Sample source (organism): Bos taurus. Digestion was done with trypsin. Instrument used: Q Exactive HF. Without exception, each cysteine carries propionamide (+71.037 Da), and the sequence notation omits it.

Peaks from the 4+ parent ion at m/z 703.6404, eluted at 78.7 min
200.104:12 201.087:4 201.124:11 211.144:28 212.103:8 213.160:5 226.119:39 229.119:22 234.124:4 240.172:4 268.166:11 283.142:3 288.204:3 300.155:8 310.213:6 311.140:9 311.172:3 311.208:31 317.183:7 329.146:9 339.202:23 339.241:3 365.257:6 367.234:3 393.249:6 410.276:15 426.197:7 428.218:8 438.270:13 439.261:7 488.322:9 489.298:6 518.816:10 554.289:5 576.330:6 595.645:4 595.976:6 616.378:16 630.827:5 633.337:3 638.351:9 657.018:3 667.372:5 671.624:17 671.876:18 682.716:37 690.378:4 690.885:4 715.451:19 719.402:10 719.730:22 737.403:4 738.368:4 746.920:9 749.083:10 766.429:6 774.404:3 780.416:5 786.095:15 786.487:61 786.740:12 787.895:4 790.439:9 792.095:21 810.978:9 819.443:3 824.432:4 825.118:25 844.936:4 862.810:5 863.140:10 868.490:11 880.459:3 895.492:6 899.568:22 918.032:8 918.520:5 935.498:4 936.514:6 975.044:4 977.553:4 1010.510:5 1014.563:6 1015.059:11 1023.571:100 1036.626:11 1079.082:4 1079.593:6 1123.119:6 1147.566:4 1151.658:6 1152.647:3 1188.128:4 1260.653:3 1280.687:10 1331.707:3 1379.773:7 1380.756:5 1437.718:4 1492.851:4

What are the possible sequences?
1. AGPLVEAQPNVDKLVEDHLAVQSLIR: 99%

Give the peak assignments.
internal-AQ	200.104
internal-EA	201.087
internal-SL	201.124
internal-PL	211.144
internal-PN	212.103
internal-LV	213.160
b3	226.119
internal-VE	229.119
internal-GPL	268.166
y2	288.204
internal-VEA	300.155
internal-PLV	310.213
internal-PNV	311.172
a4	311.208
internal-EAQ	329.146
b4	339.202
internal-GPLV	367.234
a5	410.276
internal-EAQP	426.197
b5	438.270
y4	488.322
y9^2+	518.816
internal-PNVDK	554.289
y10^2+	576.330
y5	616.378
b7	638.351
y24^4+	671.624
y24^4+ iso1	671.876
y18^3+	682.716
y12^2+	690.378
y12^2+ iso1	690.885
y6	715.451
y13^2+	746.920
y20^3+	749.083
b15^2+	766.429
y7	786.487
y21^3+	792.095
y14^2+	810.978
y22^3+	825.118
y23^3+	862.810
y23^3+ iso1	863.140
y15^2+	868.490
y8	899.568
y16^2+	918.032
y17^2+	975.044
y18-H2O^2+	1014.563
y18-NH3^2+	1015.059
y18^2+	1023.571
y9	1036.626
y19-NH3^2+	1079.082
y19-NH3^2+ iso1	1079.593
y20^2+	1123.119
y10	1151.658
y11	1280.687
y12	1379.773
y13	1492.851